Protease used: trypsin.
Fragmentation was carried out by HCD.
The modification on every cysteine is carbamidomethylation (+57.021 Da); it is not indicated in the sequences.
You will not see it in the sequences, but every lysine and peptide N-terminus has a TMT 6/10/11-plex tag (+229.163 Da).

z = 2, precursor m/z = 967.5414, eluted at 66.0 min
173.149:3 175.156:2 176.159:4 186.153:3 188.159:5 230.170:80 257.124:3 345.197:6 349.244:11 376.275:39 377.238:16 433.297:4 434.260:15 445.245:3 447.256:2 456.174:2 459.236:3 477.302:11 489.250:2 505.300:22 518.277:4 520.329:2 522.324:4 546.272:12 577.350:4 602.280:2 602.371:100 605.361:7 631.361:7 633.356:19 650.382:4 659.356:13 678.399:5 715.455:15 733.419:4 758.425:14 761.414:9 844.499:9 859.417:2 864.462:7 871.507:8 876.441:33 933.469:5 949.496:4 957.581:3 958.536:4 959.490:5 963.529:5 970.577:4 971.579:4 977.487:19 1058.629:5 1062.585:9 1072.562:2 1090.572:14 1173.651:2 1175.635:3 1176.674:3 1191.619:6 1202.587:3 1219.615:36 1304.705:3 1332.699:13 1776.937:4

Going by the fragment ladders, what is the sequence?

At charge 2+, a precursor m/z of 967.5414 gives a neutral mass of 1933.068 Da.

Take water plus a proton (19.018) as the start and read the y series from the C-terminus:
y1 376.275: +357.257 = K(+229.16)
y3 602.371: +226.096 = a gap consistent with E + P
y4 715.455: +113.084 = L/I
y5 844.499: +129.044 = E
y6 957.581: +113.082 = L/I
y7 1058.629: +101.048 = T
y8 1173.651: +115.022 = D
Subtract the last y ion from the whole peptide (MH+): 760.42 = a gap of unknown composition

b series, read from the N-terminus, starting from a proton (1.007):
b1 377.238: +376.231 = F with the terminal +229.16
b2 434.260: +57.022 = G
b3 505.300: +71.040 = A
b4 633.356: +128.056 = Q
b5 761.414: +128.058 = Q
b6 876.441: +115.027 = D
b7 977.487: +101.046 = T
b8 1090.572: +113.085 = L/I
b9 1219.615: +129.043 = E
b10 1332.699: +113.084 = L/I
Remainder from the last b ion to MH+ minus water: 583.37 = a gap of unknown composition

Putting the steps together: FGAQQDTLEL[gap 226.096]K. This is not a full sequence. Each L may be isoleucine.

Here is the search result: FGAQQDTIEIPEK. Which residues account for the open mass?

226.096 Da is PE, whose residues add up to 226.095.
Its calculated mass is 1933.056 Da, and the precursor gives 1933.068.

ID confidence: 0.90
Peak assignments: 230.17 (tag ion); 257.12 (internal-QQ); 349.24 (a1); 376.28 (y1); 377.24 (b1); 434.26 (b2); 477.30 (a3); 505.30 (b3); 602.37 (y3); 605.36 (a4); 633.36 (b4); 715.46 (y4); 733.42 (a5); 761.41 (b5); 844.50 (y5); 859.42 (b6-NH3); 876.44 (b6); 949.50 (a7); 957.58 (y6); 958.54 (precursor-H2O++); 977.49 (b7); 1058.63 (y7); 1062.59 (a8); 1072.56 (b8-H2O); 1090.57 (b8); 1173.65 (y8); 1191.62 (a9); 1202.59 (b9-NH3); 1219.62 (b9); 1304.71 (a10); 1332.70 (b10)
Likely co-fragmented peptide: DNSIVIVVGETGSGK/2 at m/z 967.05, with 433.30 (y2); 520.33 (y3); 546.27 (b3); 577.35 (y4); 659.36 (b4); 678.40 (y5); 758.43 (b5); 864.46 (y7); 871.51 (b6); 963.53 (y8); 970.58 (b7)